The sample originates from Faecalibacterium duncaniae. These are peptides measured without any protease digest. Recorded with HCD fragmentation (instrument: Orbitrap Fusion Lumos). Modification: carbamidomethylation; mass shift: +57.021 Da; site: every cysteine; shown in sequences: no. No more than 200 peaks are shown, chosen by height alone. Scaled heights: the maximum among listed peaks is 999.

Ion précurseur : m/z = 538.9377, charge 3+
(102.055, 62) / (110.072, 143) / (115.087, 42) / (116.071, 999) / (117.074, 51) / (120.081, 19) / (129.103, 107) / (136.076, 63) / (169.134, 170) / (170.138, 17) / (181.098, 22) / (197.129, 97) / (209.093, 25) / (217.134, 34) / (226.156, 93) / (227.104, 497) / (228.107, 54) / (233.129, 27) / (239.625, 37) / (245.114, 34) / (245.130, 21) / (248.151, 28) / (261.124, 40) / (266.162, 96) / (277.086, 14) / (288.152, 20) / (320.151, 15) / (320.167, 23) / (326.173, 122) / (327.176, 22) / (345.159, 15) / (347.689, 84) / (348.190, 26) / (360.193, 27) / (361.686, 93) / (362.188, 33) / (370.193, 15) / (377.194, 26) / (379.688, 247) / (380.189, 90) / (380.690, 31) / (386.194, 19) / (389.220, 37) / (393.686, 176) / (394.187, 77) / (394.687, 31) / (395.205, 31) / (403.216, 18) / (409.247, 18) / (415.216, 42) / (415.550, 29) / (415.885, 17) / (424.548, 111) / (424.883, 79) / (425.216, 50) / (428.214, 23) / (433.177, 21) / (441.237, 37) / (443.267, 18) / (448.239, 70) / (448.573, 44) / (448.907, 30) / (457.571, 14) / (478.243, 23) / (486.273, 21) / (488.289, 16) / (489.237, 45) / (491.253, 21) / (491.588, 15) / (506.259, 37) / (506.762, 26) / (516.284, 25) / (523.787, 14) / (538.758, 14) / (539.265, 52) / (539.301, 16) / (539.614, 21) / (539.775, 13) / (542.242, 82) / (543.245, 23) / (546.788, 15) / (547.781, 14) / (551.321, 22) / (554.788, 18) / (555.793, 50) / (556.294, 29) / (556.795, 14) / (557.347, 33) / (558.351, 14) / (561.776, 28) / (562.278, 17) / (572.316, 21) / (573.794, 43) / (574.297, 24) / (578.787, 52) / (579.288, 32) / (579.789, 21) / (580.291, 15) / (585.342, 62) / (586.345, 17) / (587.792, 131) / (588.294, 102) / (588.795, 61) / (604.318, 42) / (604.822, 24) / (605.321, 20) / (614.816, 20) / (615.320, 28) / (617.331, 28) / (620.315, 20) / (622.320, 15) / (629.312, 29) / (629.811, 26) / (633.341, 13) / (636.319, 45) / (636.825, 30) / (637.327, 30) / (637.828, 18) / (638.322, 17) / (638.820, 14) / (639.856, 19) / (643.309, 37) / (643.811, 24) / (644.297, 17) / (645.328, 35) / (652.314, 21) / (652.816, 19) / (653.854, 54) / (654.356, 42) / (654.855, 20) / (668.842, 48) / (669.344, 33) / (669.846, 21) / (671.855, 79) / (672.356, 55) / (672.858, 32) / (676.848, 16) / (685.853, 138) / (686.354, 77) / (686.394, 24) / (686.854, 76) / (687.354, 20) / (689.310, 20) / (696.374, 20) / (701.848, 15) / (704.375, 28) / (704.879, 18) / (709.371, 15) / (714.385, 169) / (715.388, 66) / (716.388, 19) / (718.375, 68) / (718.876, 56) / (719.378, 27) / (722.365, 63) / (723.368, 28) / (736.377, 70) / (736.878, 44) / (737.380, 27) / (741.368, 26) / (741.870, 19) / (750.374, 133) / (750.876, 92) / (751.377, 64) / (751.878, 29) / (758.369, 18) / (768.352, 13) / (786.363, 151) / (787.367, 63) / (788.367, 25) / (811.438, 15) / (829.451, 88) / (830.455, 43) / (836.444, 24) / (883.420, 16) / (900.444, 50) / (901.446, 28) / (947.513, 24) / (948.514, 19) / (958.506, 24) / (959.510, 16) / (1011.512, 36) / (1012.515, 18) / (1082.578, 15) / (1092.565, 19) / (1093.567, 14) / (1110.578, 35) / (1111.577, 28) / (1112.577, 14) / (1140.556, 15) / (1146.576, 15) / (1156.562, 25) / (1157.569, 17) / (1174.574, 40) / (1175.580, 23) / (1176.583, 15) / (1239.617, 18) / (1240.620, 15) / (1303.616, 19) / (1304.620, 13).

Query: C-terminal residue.
Proline, i.e. P.

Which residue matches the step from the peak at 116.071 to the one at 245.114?
Measured gap 129.043 versus residue mass 129.043: a match to glutamate (E).

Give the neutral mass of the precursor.
Evaluating 3 × (m/z − 1.00728) gives 1613.791 Da.

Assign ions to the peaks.
116.07 is y1, 227.10 is y2-H2O, 393.69 is b6²⁺, 169.13 is PV-CO internal, 714.39 is y6-H2O, 786.36 is b6, 110.07 is H immonium, 685.85 is b11²⁺, 750.37 is b12²⁺, 587.79 is b9²⁺, 326.17 is y3-H2O, 588.29 is b9²⁺ M+1, 197.13 is PV internal, 266.16 is b2, 226.16 is PK internal, 750.88 is b12²⁺ M+1, 829.45 is y7, 542.24 is b4, 686.35 is b11²⁺ M+1, 394.19 is b6²⁺ M+1, 686.85 is b11²⁺ M+2, 715.39 is y6-H2O M+1, 751.38 is b12²⁺ M+2, 787.37 is b6 M+1, 136.08 is Y immonium, 722.37 is b6-CH4SO, 102.06 is E immonium, 585.34 is PKYPV internal, 588.80 is b9²⁺ M+2, 228.11 is y2-H2O M+1, 578.79 is b9-H2O²⁺, 117.07 is y1 M+1, 636.32 is b10²⁺, 489.24 is YPVE internal, 830.46 is y7 M+1, 1174.57 is b9, 261.12 is YP internal, 506.26 is b8²⁺, 441.24 is y4, 389.22 is PKY internal, 1011.51 is b8, 1110.58 is b9-CH4SO, 217.13 is PF-CO internal, 245.11 is y2, 579.29 is b9-H2O²⁺ M+1, 395.21 is b3, 394.69 is b6²⁺ M+2, 637.33 is b10²⁺ M+2, 636.83 is b10²⁺ M+1, 751.88 is b12²⁺ M+3, 248.15 is b2-H2O, 1111.58 is b9-CH4SO M+1, 723.37 is b6-CH4SO M+1, 233.13 is YP-CO internal, 360.19 is YPV internal, 377.19 is b3-H2O, 506.76 is b8²⁺ M+1, 741.37 is b12-H2O²⁺, 1156.56 is b9-H2O, 788.37 is b6 M+2, 958.51 is y8-H2O, 947.51 is b8-CH4SO, 543.25 is b4 M+1, 478.24 is b4-CH4SO, 1175.58 is b9 M+1, 327.18 is y3-H2O M+1, 579.79 is b9-H2O²⁺ M+2, 486.27 is PKYP internal, 245.13 is PF internal, 687.35 is b11²⁺ M+3, 120.08 is F immonium, 948.51 is b8-CH4SO M+1, 716.39 is y6-H2O M+2, 741.87 is b12-H2O²⁺ M+1, 1012.52 is b8 M+1, 637.83 is b10²⁺ M+3, 758.37 is a6, 586.35 is PKYPV internal M+1, 170.14 is PV-CO internal M+1, 1157.57 is b9-H2O M+1, 488.29 is KYPV internal, 959.51 is y8-H2O M+1, 883.42 is b7, 676.85 is b11-H2O²⁺, 320.15 is b5²⁺, 580.29 is b9-H2O²⁺ M+3, 1146.58 is a9, 811.44 is y7-H2O, 1176.58 is b9 M+2, 277.09 is EM[+15.9949] internal, 1112.58 is b9-CH4SO M+2, 633.34 is PFPKY internal, 768.35 is b6-H2O

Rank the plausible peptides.
1. HKEM[+15.9949]PFPKYPVEP, probability 99%

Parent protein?
Beta-casein (CSN2, P02666, Bos taurus), residues 121 to 133.

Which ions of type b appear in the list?
b2, b3, b4, b5, b6, b7, b8, b9, b10, b11 and b12.

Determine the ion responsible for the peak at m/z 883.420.
The ion b7 gives the peak at m/z 883.420; it corresponds to the first 7 residues (HKEMPFP), charge 1+.

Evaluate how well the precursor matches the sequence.
m/z calculated: 538.9377. Resulting error: 0.0 ppm.